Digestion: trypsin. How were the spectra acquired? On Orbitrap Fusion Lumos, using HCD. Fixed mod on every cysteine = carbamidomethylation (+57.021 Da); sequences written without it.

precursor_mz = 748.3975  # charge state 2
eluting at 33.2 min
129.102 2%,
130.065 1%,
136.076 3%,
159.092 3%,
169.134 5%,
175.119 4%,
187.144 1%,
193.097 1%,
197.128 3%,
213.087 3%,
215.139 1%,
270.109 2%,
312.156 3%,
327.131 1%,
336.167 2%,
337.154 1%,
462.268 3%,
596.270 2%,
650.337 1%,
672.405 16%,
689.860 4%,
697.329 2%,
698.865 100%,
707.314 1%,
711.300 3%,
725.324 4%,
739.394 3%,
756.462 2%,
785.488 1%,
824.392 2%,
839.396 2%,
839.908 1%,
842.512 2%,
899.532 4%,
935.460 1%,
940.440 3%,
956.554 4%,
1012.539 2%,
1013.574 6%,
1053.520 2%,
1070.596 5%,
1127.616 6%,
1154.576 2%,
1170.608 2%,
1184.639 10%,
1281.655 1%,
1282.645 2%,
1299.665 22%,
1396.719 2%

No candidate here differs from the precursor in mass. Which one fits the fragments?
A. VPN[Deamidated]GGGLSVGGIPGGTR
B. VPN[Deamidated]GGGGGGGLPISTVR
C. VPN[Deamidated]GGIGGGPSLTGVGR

Candidate B.

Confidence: 99%
Peak identities: 169.134 is a2, 175.119 is y1, 197.128 is b2, 213.087 is internal PN[Deamidated], 270.109 is internal PN[Deamidated]G, 312.156 is b3, 327.131 is internal PN[Deamidated]GG, 462.268 is y4, 650.337 is y15^2, 672.405 is y6, 689.860 is y16-H2O^2, 698.865 is y16^2, 711.300 is b10, 739.394 is parent-H2O^2, 785.488 is y7, 824.392 is b11, 842.512 is y8, 899.532 is y9, 956.554 is y10, 1013.574 is y11, 1070.596 is y12, 1127.616 is y13, 1184.639 is y14, 1281.655 is y15-H2O, 1282.645 is y15-NH3, 1299.665 is y15, 1396.719 is y16